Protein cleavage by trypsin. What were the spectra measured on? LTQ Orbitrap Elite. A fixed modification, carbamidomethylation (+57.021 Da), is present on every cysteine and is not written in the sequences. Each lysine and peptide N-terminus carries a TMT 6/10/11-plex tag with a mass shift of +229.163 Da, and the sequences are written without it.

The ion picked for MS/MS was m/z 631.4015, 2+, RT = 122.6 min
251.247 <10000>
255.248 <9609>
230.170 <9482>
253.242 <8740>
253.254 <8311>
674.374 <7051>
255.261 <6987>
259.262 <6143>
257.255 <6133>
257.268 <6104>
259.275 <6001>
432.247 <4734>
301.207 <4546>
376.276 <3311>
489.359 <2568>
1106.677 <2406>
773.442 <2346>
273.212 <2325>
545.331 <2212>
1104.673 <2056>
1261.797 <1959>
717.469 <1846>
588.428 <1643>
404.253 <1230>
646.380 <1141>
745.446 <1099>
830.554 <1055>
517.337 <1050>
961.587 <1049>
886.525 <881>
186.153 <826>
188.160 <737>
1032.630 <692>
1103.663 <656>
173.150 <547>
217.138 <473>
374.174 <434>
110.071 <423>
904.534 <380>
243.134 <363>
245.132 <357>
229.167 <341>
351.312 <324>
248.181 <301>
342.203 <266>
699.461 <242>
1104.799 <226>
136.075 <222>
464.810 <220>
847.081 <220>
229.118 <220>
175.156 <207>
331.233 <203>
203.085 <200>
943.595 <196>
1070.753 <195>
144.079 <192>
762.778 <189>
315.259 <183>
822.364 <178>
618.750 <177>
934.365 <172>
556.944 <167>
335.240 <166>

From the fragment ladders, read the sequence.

At charge 2+, a precursor m/z of 631.4015 gives a neutral mass of 1260.788 Da.

The y series is read from the C-terminus and starts from water plus a proton (19.018):
y1 376.276: +357.258 = K(+229.16)
y2 489.359: +113.083 = L/I
y3 588.428: +99.069 = V
y4 717.469: +129.041 = E
y5 830.554: +113.085 = L/I
y6 961.587: +131.033 = M
The gap from the last y ion to the whole peptide (MH+) is 300.21, which corresponds to A with the terminal +229.16

The b ions, taken from the N-terminus, build up from a proton (1.007):
b1 301.207: +300.200 = A with the terminal +229.16
b2 432.247: +131.040 = M
b3 545.331: +113.084 = L/I
b4 674.374: +129.043 = E
b5 773.442: +99.068 = V
b6 886.525: +113.083 = L/I
Beyond the last b ion, up to the whole peptide (MH+, less water): 357.26 = K(+229.16)

With a calculated mass of 1260.788 Da, AMIEVLK is the matched peptide. Note that the steps do not separate L from I.

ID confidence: 99%
Fragment ions:
- cleaved tag, 230.170
- a(1), 273.212
- b(1), 301.207
- int(IEV), 342.203
- int(MIE), 374.174
- y(1), 376.276
- a(2), 404.253
- b(2), 432.247
- y(2), 489.359
- a(3), 517.337
- b(3), 545.331
- y(3), 588.428
- a(4), 646.380
- b(4), 674.374
- y(4)-H2O, 699.461
- y(4), 717.469
- a(5), 745.446
- b(5), 773.442
- y(5), 830.554
- b(6), 886.525
- y(6), 961.587
- parent, 1261.797